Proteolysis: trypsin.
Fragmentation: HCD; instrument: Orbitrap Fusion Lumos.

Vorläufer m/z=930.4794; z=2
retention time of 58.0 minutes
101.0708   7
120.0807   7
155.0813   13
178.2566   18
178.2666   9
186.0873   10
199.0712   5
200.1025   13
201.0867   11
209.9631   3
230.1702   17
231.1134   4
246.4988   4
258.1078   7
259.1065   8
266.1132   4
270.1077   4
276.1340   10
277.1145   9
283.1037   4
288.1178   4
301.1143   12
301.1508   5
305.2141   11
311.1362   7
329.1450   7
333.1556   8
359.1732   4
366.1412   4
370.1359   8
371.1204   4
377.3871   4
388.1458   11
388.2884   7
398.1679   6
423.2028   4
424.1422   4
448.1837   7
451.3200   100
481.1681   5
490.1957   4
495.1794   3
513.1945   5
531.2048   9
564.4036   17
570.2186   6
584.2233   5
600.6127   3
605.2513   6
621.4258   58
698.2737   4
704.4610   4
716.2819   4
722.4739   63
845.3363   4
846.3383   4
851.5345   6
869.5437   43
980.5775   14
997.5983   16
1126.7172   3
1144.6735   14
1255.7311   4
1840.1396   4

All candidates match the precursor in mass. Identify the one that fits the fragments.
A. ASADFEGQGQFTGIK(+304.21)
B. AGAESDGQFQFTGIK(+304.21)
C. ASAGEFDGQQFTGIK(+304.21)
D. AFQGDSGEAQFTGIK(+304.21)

Option: B; peptide: AGAESDGQFQFTGIK(+304.21). b and y ions with a match: 6 for A, 11 for B, 6 for C and 6 for D.

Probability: 0.99
Assignments:
101.0708: a2
120.0807: imm F
186.0873: internal GQ
200.1025: b3
201.0867: internal AE
258.1078: internal GAE
270.1077: internal AES-18
276.1340: internal QF
288.1178: internal AES
301.1143: internal DGQ
301.1508: a4
305.2141: cleaved tag
311.1362: b4-18
329.1450: b4
333.1556: internal GQF
388.1458: internal SDGQ
398.1679: b5-18
423.2028: internal FQF
448.1837: internal DGQF
451.3200: y1
513.1945: b6-18
531.2048: b6
564.4036: y2
570.2186: b7-18
621.4258: y3
698.2737: b8-18
704.4610: y4-18
716.2819: b8
722.4739: y4
845.3363: b9-18
851.5345: y5-18
869.5437: y5
980.5775: y6-17
997.5983: y6
1144.6735: y7